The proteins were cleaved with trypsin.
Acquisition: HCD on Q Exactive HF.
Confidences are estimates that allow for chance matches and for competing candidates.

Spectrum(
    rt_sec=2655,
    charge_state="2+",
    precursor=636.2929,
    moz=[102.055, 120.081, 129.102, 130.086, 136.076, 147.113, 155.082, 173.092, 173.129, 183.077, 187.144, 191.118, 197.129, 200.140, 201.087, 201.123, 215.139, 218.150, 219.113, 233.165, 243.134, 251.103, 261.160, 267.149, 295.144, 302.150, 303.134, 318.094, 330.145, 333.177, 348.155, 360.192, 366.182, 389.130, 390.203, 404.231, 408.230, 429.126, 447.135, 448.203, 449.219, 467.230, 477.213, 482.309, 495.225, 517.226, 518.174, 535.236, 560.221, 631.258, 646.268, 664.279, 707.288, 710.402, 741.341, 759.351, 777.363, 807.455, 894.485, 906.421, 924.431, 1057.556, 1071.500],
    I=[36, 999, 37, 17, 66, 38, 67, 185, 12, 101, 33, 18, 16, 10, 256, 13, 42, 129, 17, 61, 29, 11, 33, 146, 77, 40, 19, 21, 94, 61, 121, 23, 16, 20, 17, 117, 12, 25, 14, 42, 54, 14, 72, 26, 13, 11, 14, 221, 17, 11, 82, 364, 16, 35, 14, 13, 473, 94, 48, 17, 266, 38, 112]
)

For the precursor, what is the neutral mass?
1270.571 Da, where the mass equals 2 times (m/z − 1.00728).

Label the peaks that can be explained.
a1 at 102.055, immonium F at 120.081, y1-H2O at 129.102, y1-NH3 at 130.086, y1 at 147.113, a2 at 173.092, b2-H2O at 183.077, int. AF-CO at 191.118, y2-H2O at 200.140, b2 at 201.087, y2-NH3 at 201.123, int. LE-CO at 215.139, y2 at 218.150, int. AF at 219.113, int. FL-CO at 233.165, int. LE at 243.134, int. FL at 261.160, int. FF-CO at 267.149, int. FF at 295.144, int. SDD at 318.094, b3-H2O at 330.145, y3 at 333.177, b3 at 348.155, int. AFF at 366.182, int. SDDA at 389.130, int. FLE at 390.203, int. FFL at 408.230, int. ESDD at 447.135, y4 at 448.203, a4 at 467.230, b4-H2O at 477.213, b4 at 495.225, y5-H2O at 517.226, y5 at 535.236, y6-H2O at 646.268, y6 at 664.279, y7-H2O at 759.351, y7 at 777.363, y8-H2O at 906.421, y8 at 924.431, y9 at 1071.500

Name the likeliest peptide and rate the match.
EAFFLESDDAK
How sure: 0.99

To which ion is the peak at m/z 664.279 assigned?
m/z 664.279 is labelled y6, which refers to the last 6 residues (ESDDAK), charge 1+.

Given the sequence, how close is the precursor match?
That is an error of -0.4 ppm, since the calculated m/z is 636.2932.

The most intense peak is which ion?
The annotation at m/z 120.081 is immonium F, which stands for the immonium ion of phenylalanine.